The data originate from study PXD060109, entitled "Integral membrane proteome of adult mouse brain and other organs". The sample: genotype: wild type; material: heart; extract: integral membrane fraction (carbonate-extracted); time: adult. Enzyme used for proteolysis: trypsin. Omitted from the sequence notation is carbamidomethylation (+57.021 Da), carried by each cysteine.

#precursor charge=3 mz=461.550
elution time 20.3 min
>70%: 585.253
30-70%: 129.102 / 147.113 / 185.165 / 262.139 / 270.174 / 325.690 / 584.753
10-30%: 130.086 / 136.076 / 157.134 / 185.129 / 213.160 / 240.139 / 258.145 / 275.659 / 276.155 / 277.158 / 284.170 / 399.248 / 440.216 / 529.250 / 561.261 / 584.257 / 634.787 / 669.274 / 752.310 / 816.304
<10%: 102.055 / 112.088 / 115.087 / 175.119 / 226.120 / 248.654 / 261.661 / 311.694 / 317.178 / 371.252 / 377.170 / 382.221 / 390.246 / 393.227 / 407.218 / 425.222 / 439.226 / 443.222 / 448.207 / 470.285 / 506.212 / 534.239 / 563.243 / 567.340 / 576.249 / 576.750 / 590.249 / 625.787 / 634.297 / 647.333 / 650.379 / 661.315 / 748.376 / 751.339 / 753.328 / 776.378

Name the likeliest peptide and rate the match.
1) RKNPAM(+15.99)YEN(+0.98)DK | 99%

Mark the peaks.
147.113: y1 | 262.139: y2 | 377.170: y3 | 506.212: y4 | 669.274: y5 | 816.304: y6 | 399.248: b3 | 248.654: b4++ | 567.340: b5 | 284.170: b5++ | 439.226: b7++ | 561.261: b9++ | 129.102: y1-H2O | 130.086: y1-NH3 | 752.310: y6-CH4SO | 382.221: b3-NH3 | 240.139: b4-NH3++ | 275.659: b5-NH3++ | 650.379: b6-CH4SO | 371.252: a3 | 440.216: prec-CH4SO+++ | 102.055: immonium E | 112.088: immonium R-NH3 | 136.076: immonium Y